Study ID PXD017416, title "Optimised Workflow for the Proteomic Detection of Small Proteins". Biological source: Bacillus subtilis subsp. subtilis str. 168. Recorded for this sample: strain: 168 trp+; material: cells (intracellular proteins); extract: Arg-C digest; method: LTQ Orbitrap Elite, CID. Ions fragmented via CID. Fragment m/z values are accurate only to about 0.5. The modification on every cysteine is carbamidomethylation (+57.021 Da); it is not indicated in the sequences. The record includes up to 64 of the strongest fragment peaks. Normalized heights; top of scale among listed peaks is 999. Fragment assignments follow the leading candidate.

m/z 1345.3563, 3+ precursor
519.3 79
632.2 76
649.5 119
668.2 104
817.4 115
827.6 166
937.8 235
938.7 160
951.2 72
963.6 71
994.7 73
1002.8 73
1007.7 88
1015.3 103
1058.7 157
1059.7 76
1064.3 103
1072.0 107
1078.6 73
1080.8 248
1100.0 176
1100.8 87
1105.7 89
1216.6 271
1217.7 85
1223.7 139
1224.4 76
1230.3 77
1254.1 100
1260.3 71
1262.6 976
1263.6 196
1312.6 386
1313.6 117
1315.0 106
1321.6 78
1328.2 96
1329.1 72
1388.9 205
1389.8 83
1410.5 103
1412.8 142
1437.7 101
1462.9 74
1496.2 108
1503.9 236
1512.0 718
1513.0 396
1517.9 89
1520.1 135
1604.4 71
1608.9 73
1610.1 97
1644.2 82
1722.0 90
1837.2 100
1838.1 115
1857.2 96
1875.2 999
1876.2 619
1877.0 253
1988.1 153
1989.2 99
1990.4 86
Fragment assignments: 1058.7 -> y10 | 1216.6 -> y12 | 1388.9 -> y14 | 1517.9 -> y15 | 1875.2 -> y18 | 1988.1 -> y19 | 994.7 -> y19^2 | 1100.0 -> y21^2 | 1262.6 -> y24^2 | 1604.4 -> y31^2 | 1260.3 -> y36^3 | 827.6 -> b8 | 1412.8 -> b14 | 1512.0 -> b15 | 1608.9 -> b16 | 1837.2 -> b18 | 1080.8 -> b21^2 | 1015.3 -> b20-18^2 | 1072.0 -> b21-18^2 | 1315.0 -> b25-18^2 | 1059.7 -> y10 13C | 1217.7 -> y12 13C | 1389.8 -> y14 13C | 1513.0 -> b15 13C | 1838.1 -> b18 13C | 1876.2 -> y18 13C | 1989.2 -> y19 13C
Suggested sequence: AQGEKITVSN(deam)GVLNVPNNPIIPFIEGDGTGPDIWNAASK, tentative; AQGEKITVSNGVLN(deam)VPNNPIIPFIEGDGTGPDIWNAASK, tentative